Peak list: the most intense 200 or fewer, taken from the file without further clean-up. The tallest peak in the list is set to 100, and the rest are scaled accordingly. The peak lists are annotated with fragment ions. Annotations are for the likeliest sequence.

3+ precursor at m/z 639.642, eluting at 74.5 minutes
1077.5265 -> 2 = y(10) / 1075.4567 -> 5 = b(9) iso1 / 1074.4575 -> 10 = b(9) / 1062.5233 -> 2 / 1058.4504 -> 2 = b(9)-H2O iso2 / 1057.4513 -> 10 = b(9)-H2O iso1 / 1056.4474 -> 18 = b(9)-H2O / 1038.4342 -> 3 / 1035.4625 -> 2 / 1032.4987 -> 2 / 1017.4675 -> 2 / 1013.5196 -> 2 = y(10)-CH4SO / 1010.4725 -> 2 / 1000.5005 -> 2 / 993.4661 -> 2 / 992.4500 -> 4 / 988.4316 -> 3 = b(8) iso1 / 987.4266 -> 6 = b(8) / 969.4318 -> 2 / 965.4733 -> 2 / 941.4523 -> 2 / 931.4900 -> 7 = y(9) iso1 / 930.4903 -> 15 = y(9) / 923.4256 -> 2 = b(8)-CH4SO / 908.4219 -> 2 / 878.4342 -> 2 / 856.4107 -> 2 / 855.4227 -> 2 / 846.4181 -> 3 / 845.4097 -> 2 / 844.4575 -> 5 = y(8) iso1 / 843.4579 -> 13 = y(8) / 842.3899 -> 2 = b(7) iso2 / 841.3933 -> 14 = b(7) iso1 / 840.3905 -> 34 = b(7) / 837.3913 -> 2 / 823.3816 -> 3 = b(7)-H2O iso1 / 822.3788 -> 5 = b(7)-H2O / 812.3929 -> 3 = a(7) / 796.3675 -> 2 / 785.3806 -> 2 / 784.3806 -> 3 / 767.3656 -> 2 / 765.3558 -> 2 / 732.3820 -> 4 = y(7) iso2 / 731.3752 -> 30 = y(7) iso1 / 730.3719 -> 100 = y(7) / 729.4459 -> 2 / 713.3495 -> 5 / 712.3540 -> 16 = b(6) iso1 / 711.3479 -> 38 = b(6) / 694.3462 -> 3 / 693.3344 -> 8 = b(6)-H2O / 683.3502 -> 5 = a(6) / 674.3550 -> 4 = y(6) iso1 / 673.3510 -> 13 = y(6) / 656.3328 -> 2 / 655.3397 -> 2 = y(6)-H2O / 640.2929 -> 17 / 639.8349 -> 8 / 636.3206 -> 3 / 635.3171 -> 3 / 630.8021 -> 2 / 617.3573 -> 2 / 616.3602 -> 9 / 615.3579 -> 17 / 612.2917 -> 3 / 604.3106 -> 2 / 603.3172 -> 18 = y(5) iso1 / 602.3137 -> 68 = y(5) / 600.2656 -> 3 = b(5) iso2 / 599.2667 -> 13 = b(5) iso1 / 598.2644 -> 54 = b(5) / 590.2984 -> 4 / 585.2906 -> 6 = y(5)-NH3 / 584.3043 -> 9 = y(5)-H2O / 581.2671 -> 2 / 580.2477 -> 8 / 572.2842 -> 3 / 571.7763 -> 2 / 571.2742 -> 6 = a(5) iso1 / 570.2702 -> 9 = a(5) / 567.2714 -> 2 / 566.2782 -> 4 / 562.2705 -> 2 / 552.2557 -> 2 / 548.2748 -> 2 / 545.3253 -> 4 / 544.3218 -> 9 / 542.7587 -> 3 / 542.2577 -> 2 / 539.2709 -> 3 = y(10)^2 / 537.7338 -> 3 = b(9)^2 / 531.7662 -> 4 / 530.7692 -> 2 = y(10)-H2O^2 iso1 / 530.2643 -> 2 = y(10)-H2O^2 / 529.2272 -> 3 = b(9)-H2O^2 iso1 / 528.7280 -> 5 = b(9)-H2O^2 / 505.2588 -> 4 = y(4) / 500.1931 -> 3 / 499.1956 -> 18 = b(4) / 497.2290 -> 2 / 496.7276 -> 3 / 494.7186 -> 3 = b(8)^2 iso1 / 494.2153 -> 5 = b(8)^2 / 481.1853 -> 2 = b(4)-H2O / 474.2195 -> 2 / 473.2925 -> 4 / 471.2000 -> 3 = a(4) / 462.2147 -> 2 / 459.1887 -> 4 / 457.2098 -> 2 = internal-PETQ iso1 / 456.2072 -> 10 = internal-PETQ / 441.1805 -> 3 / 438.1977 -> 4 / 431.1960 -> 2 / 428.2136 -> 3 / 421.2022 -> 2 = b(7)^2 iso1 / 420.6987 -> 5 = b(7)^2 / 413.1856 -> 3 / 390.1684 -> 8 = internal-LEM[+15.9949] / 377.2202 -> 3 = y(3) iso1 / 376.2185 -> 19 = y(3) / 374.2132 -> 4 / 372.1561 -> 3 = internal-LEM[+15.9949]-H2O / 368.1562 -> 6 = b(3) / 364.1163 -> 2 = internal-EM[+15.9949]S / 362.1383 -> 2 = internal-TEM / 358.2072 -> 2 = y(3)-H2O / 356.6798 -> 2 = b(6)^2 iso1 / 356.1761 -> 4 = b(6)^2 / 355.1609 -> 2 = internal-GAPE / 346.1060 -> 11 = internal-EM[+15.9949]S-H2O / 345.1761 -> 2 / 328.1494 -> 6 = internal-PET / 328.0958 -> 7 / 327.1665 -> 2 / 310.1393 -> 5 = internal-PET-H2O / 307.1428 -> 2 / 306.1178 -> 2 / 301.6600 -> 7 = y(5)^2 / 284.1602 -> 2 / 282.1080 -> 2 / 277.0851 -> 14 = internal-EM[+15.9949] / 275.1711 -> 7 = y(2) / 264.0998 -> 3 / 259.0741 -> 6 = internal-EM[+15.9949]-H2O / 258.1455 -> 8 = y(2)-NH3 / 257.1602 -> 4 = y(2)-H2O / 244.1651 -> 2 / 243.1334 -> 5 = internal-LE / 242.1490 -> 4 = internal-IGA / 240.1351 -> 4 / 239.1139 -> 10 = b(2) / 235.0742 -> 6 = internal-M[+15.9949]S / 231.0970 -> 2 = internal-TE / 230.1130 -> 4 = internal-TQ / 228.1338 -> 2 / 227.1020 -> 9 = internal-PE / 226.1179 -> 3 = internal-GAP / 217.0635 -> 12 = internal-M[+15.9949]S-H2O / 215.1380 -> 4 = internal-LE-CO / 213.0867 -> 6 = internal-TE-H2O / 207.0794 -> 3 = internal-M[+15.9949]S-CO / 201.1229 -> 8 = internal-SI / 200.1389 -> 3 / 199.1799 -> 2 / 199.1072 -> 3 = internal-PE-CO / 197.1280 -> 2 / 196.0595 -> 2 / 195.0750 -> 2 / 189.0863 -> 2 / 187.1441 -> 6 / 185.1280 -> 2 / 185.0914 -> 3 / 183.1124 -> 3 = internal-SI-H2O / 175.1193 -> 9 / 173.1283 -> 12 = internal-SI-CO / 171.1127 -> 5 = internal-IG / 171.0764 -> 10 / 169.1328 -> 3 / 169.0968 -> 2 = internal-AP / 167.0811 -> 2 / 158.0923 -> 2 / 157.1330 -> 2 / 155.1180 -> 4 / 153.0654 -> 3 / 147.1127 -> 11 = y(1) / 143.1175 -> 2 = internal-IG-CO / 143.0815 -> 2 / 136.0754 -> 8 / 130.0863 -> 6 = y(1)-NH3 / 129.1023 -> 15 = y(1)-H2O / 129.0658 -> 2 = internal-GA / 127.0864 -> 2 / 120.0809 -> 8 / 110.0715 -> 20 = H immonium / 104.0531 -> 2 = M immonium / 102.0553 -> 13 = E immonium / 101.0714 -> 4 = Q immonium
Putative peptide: HTEMVLEM[+15.9949]SIGAPETQK (0.99)
Modifications: oxidation on M8 | Monoisotopic mass: 1915.9019 Da | Matched intensity: 74% | Backbone bonds with an ion: 15 of 16 | From protein: Surfactant protein C (Sftpc, P21841) | Location: 64-80 | Species: Mus musculus | Precursor neutral mass: 1915.904 Da

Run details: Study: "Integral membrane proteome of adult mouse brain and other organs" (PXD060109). organism=Mus musculus. The sample: genotype: wild type; material: lung; extract: integral membrane fraction (carbonate-extracted); time: adult. Protease: trypsin.